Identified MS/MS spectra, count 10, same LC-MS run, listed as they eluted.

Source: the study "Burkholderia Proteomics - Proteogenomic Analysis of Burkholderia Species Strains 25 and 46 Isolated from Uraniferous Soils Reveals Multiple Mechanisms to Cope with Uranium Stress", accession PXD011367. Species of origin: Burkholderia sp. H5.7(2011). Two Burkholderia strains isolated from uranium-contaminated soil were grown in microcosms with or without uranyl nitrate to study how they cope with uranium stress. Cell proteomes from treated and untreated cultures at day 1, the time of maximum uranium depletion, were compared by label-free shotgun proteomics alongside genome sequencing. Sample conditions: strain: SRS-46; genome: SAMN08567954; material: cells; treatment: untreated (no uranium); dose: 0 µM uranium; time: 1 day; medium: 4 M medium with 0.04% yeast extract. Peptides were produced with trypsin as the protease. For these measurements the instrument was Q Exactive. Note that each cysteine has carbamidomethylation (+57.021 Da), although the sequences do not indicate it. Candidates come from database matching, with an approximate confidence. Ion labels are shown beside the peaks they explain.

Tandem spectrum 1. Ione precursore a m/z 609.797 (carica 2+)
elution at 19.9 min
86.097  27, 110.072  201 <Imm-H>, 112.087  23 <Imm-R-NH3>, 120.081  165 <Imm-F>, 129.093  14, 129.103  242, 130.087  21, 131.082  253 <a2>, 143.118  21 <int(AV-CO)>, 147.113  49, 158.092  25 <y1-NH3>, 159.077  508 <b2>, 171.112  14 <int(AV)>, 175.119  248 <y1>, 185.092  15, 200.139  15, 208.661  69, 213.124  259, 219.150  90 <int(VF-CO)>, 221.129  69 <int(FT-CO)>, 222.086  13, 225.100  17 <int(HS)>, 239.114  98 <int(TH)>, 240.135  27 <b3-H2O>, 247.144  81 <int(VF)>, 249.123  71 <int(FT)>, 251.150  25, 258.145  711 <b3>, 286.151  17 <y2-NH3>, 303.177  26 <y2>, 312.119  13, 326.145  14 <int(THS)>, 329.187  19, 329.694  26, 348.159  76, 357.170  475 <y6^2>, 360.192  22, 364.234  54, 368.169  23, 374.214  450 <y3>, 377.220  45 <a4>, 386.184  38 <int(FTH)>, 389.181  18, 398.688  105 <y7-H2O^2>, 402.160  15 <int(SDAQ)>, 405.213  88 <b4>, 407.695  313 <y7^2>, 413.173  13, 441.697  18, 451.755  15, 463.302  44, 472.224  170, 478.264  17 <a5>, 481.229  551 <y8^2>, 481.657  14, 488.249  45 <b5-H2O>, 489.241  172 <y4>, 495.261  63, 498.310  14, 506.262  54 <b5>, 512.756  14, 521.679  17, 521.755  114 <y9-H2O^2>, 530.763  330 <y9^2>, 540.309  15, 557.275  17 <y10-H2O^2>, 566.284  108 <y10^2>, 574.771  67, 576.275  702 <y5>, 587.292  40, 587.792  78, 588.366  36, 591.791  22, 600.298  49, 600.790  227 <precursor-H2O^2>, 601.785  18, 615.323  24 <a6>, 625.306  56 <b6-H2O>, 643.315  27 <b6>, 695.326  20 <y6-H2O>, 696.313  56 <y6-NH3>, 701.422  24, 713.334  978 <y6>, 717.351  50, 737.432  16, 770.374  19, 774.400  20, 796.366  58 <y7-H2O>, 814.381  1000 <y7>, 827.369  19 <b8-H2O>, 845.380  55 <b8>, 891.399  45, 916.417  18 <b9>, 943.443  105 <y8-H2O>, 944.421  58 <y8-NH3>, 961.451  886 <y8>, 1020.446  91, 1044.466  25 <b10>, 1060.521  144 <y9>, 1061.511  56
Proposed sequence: SAVFTHSDAQR
P(correct): 0.99
Also possible: none found
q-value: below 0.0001

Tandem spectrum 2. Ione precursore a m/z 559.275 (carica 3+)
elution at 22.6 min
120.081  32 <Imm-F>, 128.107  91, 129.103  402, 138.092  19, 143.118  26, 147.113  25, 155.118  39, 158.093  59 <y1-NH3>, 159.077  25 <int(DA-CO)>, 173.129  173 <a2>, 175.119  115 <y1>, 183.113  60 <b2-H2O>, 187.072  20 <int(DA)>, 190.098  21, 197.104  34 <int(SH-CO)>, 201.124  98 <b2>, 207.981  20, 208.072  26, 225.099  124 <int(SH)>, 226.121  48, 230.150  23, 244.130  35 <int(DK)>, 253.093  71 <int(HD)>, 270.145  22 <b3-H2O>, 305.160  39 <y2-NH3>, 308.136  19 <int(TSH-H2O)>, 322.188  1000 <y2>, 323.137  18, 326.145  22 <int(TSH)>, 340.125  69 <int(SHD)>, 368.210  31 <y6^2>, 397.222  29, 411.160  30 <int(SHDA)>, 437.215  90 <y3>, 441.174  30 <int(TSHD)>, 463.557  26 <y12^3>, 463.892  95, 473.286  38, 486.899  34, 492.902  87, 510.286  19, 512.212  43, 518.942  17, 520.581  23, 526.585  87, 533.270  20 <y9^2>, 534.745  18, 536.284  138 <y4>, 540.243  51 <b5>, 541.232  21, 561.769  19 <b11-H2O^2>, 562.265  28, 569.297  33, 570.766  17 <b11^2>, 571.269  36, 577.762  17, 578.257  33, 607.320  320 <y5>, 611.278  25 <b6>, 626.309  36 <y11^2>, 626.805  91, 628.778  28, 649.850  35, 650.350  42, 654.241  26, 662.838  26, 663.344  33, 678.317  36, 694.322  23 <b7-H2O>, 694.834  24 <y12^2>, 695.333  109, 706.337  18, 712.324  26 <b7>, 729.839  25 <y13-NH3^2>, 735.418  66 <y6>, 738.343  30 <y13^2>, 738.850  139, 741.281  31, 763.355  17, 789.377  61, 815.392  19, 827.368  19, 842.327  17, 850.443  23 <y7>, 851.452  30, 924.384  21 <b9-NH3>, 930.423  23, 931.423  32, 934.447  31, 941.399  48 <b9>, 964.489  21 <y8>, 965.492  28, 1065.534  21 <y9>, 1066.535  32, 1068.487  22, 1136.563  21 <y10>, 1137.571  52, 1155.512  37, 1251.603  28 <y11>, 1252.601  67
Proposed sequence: VTSHDATNDKAVDFR
P(correct): 0.99
Also possible: none found
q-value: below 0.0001

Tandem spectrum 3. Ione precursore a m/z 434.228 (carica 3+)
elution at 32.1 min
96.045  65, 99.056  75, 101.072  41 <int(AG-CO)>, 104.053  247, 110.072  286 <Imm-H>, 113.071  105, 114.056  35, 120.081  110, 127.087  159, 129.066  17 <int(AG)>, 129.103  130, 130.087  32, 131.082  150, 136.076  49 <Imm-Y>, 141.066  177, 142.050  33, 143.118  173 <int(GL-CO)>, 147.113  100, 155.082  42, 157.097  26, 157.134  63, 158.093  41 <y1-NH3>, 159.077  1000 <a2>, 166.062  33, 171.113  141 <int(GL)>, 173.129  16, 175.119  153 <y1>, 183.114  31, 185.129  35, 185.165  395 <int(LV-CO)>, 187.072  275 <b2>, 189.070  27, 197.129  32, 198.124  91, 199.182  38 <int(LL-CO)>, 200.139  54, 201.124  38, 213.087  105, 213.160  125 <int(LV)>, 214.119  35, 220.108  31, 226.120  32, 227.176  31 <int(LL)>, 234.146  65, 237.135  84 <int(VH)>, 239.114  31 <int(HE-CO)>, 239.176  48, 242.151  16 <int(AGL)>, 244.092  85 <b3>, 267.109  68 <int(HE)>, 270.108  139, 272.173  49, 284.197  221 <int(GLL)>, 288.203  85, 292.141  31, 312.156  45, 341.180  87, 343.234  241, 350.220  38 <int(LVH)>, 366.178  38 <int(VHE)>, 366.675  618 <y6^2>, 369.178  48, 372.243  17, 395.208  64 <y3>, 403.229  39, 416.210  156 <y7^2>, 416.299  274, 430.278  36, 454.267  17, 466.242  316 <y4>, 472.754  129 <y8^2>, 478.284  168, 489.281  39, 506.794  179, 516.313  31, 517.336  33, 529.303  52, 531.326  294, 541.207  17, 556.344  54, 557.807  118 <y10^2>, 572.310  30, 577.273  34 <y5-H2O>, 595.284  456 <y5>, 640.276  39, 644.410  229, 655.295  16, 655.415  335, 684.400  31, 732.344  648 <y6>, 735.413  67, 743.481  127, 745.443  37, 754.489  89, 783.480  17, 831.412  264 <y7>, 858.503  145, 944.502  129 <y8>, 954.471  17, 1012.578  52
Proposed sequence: DAGLLVHEAGYR
P(correct): 0.99
Also possible: none found
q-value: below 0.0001
Likely also present: GTMGPDVIDIRK (3+, m/z 434.57): y1 147.113, y3 416.299, y4 531.326, y5 644.410, y6 743.481, y7 858.503, y9 1012.578

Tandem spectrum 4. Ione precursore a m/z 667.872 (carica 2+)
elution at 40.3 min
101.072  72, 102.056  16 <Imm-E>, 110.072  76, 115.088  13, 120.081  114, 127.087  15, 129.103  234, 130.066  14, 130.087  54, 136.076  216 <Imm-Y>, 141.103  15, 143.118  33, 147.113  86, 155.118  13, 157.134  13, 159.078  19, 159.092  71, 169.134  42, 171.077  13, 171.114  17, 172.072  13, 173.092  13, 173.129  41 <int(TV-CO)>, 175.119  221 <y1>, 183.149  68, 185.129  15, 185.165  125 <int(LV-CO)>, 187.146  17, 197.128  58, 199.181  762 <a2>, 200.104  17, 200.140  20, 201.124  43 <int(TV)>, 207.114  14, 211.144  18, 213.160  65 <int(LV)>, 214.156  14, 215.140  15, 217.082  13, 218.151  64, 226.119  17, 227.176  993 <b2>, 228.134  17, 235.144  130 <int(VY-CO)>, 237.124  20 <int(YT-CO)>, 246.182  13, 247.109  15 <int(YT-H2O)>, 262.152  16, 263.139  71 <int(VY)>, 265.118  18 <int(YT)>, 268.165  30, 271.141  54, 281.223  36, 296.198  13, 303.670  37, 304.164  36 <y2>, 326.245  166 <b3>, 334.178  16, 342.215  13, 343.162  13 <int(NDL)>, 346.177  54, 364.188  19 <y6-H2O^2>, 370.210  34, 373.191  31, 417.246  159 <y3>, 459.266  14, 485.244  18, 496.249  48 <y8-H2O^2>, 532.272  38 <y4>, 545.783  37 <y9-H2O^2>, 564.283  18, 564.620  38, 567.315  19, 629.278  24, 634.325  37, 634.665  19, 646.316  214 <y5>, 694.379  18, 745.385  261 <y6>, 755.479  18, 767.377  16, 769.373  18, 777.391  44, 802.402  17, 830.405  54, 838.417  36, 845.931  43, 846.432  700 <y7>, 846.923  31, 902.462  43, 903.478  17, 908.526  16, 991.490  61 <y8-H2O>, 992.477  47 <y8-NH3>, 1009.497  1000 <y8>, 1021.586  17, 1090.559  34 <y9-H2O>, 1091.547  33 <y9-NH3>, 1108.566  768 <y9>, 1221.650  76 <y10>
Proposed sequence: ILVYTVNDLER
P(correct): 0.99
Also possible: none found
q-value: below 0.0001

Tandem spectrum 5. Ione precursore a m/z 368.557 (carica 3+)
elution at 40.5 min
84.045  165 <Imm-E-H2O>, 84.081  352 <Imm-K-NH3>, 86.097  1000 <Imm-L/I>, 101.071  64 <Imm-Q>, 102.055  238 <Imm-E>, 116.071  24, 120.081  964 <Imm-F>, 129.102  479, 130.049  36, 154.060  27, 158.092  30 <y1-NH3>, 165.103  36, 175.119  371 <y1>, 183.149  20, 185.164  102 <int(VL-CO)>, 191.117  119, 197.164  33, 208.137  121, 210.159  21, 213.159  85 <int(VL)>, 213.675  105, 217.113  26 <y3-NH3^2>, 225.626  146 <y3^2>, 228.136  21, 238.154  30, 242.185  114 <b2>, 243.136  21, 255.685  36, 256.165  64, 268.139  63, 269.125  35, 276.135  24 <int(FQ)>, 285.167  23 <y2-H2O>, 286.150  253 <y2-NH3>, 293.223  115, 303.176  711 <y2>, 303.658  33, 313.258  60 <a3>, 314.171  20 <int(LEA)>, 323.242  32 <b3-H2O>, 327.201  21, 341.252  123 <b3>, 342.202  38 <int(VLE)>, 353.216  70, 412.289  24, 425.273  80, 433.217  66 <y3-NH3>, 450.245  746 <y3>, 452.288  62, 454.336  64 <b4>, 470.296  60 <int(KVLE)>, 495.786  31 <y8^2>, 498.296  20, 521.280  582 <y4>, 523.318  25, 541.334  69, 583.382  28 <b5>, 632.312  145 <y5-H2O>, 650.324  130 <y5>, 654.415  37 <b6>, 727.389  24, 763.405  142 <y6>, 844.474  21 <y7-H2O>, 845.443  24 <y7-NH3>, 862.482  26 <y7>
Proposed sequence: LKVLEAFQR
P(correct): 0.99
Also possible: none found
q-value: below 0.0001

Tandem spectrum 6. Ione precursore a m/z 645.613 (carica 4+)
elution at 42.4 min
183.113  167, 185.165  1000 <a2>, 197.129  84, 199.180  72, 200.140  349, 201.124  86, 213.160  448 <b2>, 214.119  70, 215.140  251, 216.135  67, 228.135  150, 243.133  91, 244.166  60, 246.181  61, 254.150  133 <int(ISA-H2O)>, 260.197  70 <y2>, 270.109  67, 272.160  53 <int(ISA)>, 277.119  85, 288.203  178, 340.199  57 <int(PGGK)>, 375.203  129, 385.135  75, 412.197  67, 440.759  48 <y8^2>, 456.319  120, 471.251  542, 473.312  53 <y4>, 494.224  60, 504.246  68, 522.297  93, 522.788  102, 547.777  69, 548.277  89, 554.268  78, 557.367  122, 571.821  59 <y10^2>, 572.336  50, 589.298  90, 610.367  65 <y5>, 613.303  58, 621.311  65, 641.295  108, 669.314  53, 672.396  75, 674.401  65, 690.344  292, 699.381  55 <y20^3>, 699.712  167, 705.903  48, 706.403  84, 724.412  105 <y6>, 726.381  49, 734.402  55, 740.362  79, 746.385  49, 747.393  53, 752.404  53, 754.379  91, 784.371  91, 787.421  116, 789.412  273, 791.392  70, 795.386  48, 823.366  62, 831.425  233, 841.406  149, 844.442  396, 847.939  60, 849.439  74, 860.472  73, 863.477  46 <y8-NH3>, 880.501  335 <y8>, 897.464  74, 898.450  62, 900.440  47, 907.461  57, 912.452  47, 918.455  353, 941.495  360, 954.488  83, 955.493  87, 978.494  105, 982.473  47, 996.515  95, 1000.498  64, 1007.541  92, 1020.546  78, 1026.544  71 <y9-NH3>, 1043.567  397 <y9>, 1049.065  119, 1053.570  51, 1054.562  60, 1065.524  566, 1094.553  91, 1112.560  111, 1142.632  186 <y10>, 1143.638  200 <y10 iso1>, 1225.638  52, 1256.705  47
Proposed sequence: VIISAPGGKDVDATIVYGVNHNVLK
P(correct): 0.90
Also possible: none found
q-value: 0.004
Likely also present: ELLSKYDFPGDDTPIVK (3+, m/z 646.34): b2 243.133, y2 246.181, y4 456.319, y5 557.367, y6 672.396, y7 787.421, y8 844.442, b7 849.439, y9 941.495

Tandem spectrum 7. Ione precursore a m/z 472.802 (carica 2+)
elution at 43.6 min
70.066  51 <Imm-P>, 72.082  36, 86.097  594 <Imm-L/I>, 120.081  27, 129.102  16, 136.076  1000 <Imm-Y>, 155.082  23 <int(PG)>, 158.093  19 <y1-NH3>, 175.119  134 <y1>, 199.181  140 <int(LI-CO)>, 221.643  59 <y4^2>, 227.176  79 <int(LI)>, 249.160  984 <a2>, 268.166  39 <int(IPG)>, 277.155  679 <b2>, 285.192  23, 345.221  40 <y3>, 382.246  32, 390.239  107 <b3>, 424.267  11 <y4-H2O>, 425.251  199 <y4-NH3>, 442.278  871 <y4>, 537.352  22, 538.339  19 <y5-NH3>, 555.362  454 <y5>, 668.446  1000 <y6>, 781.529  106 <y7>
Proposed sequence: YLIIPGLR
P(correct): 0.99
Also possible: none found
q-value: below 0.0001

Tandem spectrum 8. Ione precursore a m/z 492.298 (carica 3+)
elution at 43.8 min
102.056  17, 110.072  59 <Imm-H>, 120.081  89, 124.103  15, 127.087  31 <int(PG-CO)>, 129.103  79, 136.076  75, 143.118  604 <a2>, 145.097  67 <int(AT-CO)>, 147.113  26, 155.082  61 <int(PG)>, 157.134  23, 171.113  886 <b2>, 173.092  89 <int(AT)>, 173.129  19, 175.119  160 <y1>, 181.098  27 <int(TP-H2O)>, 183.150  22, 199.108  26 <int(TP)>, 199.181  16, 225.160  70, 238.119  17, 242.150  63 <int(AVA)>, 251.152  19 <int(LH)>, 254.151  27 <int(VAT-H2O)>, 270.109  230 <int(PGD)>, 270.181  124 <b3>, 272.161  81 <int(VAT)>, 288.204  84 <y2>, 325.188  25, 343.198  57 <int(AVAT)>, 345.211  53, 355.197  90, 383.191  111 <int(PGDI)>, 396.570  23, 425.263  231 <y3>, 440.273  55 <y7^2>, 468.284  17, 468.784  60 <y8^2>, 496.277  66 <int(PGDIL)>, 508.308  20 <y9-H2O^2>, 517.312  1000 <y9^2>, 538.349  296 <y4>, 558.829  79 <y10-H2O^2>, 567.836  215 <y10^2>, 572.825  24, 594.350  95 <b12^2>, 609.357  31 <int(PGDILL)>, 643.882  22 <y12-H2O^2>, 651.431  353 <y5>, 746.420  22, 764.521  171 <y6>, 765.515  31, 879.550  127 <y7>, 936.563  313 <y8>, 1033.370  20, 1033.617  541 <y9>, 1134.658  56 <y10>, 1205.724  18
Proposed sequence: VAVATPGDILLHIR
P(correct): 0.99
Also possible: none found
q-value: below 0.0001

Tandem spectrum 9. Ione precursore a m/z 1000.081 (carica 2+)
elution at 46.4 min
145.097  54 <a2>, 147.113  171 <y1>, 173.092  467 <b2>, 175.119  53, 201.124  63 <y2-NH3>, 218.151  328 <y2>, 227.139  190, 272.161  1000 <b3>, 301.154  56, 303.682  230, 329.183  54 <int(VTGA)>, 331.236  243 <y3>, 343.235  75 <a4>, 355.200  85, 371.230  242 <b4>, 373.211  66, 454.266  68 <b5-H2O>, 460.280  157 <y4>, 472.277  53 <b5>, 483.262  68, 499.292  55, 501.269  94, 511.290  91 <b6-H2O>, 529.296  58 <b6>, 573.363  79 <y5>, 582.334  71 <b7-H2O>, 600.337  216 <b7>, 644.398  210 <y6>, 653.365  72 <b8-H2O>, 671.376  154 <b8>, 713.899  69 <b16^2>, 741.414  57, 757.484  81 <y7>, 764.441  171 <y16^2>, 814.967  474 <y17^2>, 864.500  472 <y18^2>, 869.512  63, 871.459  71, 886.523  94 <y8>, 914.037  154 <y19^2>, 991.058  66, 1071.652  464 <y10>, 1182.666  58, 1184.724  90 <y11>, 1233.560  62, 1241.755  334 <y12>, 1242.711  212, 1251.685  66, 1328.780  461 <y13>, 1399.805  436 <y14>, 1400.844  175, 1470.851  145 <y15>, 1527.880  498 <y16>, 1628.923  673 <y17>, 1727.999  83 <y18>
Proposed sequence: TAVVTGAASGIGKEIALELAK
P(correct): 0.99
Also possible: none found
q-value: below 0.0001

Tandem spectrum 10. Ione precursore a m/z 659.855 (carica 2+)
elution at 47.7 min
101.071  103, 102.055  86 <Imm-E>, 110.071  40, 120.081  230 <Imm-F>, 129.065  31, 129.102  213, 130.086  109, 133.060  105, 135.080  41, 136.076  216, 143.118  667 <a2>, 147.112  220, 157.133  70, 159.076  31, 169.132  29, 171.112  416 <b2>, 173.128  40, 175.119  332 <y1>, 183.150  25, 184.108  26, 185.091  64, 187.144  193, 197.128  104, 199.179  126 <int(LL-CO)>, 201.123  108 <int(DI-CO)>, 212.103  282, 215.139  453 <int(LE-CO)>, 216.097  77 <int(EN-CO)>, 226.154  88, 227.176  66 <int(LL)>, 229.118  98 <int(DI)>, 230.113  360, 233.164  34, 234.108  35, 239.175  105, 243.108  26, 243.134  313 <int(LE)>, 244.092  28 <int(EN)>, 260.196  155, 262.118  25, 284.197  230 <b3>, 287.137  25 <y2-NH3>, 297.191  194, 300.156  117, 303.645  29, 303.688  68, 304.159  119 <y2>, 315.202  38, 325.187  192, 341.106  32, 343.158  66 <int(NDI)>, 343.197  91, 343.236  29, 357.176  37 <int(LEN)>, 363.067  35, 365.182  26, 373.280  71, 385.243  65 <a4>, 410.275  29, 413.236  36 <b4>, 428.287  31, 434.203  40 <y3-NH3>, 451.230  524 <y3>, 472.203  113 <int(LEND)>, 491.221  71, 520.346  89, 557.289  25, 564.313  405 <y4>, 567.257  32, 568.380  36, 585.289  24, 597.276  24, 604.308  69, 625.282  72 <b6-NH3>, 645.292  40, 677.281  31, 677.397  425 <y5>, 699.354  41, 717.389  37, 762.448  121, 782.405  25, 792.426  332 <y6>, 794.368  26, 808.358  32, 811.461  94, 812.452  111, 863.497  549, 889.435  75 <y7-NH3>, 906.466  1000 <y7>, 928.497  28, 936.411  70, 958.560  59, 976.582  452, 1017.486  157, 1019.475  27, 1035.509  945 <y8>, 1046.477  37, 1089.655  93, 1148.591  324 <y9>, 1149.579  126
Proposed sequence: GLLENDIIFER
P(correct): 0.99
Also possible: none found
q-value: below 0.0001